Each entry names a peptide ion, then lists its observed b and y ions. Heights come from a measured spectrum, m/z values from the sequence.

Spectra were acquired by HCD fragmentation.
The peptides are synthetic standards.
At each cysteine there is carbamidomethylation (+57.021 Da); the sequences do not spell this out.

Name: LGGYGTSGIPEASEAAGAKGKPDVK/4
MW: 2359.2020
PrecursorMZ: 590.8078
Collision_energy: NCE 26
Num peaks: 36
147.113 1 y1
171.113 1 b2
228.134 1 b3
246.181 9 y2
322.192 1 y6++
386.240 1 y7++
391.198 1 b4
419.898 1 y13+++
443.577 1 y14+++
450.269 1 y9++
458.261 2 y4
485.788 1 y10++
518.942 100 y16+++
521.306 1 y11++
549.267 1 b6
556.637 1 y17+++
585.828 1 y12++
629.344 4 y13++
636.299 1 b7
643.377 1 y6
664.862 9 y14++
693.320 11 b8
729.383 5 y15++
730.706 1 y23+++
749.713 1 y24+++
777.910 56 y16++
806.404 4 b9
834.452 1 y17++
862.963 1 y18++
899.531 1 y9
906.479 1 y19++
970.568 1 y10
985.513 1 y21++
1032.500 1 b11
1041.605 1 y11
1257.680 1 y13

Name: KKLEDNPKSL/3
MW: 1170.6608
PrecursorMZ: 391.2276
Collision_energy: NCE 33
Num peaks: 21
129.102 100 b2++
132.102 25 y1
219.134 18 y2
222.644 31 y4++
257.197 5 b2
307.679 4 b5++
347.229 22 y3
364.701 2 b6++
370.281 4 b3
413.227 2 b7++
444.282 67 y4
477.274 2 b8++
499.324 11 b4
520.790 2 b9++
522.290 3 y9++
558.325 3 y5
614.351 12 b5
673.352 2 y6
728.394 7 b6
802.394 2 y7
825.446 3 b7

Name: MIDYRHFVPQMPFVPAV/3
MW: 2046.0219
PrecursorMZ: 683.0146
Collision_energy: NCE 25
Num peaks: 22
118.086 5 y1
189.123 4 y2
245.132 9 b2
286.176 100 y3
360.159 1 b3
385.245 2 y4
482.229 1 b7++
531.763 3 b8++
580.289 1 b9++
644.319 16 b10++
679.323 1 b5
709.839 35 b11++
758.365 6 b12++
816.382 2 b6
831.900 55 b13++
881.434 57 b14++
929.960 1 b15++
963.451 3 b7
965.479 5 b16++
1062.519 39 b8
1287.630 4 b10
1418.671 9 b11

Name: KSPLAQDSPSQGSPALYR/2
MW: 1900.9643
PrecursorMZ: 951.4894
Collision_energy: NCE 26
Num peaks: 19
175.119 7 y1
338.182 3 y2
426.271 3 b4
497.308 6 b5
619.356 13 y5
625.367 2 b6
706.388 3 y6
740.394 25 b7
763.410 10 y7
827.426 12 b8
843.926 100 y16++
887.442 34 y17++
1075.553 26 y10
1139.569 3 b11
1162.585 35 y11
1277.612 14 y12
1283.623 6 b13
1405.671 14 y13
1476.708 7 y14

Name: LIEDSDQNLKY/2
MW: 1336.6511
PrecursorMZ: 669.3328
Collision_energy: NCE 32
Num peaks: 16
182.081 16 y1
227.175 100 b2
310.176 68 y2
356.218 10 b3
423.260 15 y3
537.303 24 y4
612.791 1 y10++
665.362 19 y5
780.389 10 y6
801.362 3 b7
867.421 30 y7
915.405 7 b8
982.448 46 y8
1028.490 3 b9
1111.490 95 y9
1224.574 13 y10

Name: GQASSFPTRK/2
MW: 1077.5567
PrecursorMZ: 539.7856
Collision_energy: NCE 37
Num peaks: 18
147.113 2 y1
186.087 100 b2
257.124 23 b3
303.214 3 y2
324.695 4 y5++
344.156 2 b4
368.211 2 y6++
404.262 4 y3
411.727 4 y7++
447.246 4 y8++
501.314 84 y4
511.275 1 y9++
578.257 1 b6
648.383 30 y5
735.415 42 y6
822.447 65 y7
893.484 78 y8
932.458 1 b9

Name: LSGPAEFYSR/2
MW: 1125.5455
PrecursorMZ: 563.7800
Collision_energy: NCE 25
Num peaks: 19
175.119 6 y1
201.123 25 b2
258.145 3 b3
262.151 6 y2
355.198 1 b4
386.685 1 y6++
425.214 12 y3
426.235 4 b5
435.211 60 y7++
463.722 100 y8++
507.238 28 y9++
555.277 21 b6
572.283 32 y4
701.325 18 y5
772.362 13 y6
865.409 1 b8
869.415 14 y7
926.437 35 y8
1013.469 22 y9

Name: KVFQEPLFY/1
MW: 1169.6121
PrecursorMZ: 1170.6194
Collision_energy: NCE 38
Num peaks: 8
182.081 15 y1
228.171 22 b2
329.150 100 y2
442.234 6 y3
503.298 12 b4
539.286 25 y4
632.340 22 b5
729.393 7 b6

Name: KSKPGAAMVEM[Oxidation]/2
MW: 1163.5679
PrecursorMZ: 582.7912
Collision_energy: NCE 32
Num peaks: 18
166.053 100 y1
216.134 17 b2
295.096 34 y2
344.229 23 b3
386.213 11 b8++
394.164 9 y3
435.747 6 b9++
500.268 16 b10++
525.205 6 y4
569.341 9 b6
596.242 2 y5
640.378 14 b7
771.418 43 b8
821.353 29 y8
870.487 70 b9
949.448 3 y9
999.529 52 b10
1036.480 10 y10

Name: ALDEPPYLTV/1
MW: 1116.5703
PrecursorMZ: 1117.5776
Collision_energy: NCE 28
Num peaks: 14
185.128 1 b2
219.134 1 y2
300.155 3 b3
332.218 1 y3
429.198 2 b4
526.251 3 b5
592.334 3 y5
623.304 1 b6
689.387 100 y6
786.367 12 b7
818.429 1 y7
899.451 24 b8
933.456 1 y8
1000.499 7 b9

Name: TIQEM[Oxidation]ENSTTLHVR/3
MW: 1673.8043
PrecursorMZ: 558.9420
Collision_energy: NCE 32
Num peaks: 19
175.119 62 y1
215.139 100 b2
274.187 33 y2
313.193 12 y5++
343.198 15 b3
407.233 18 y7++
411.246 68 y3
464.254 18 y8++
524.330 38 y4
528.775 17 y9++
602.293 47 y10++
625.378 54 y5
666.814 42 y11++
726.426 37 y6
730.844 67 y12++
813.458 45 y7
927.501 28 y8
1056.543 27 y9
1203.579 11 y10

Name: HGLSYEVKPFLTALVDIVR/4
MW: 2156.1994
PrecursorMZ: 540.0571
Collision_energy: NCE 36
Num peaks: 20
175.119 23 y1
195.088 13 b2
274.187 11 y2
301.187 4 y5++
308.172 10 b3
387.271 51 y3
395.204 7 b4
502.298 100 y4
558.267 9 b5
579.801 21 b10++
601.367 73 y5
636.343 5 b11++
686.867 4 b12++
687.310 16 b6
714.451 23 y6
722.385 5 b13++
785.488 12 y7
786.378 28 b7
914.473 9 b8
1158.594 4 b10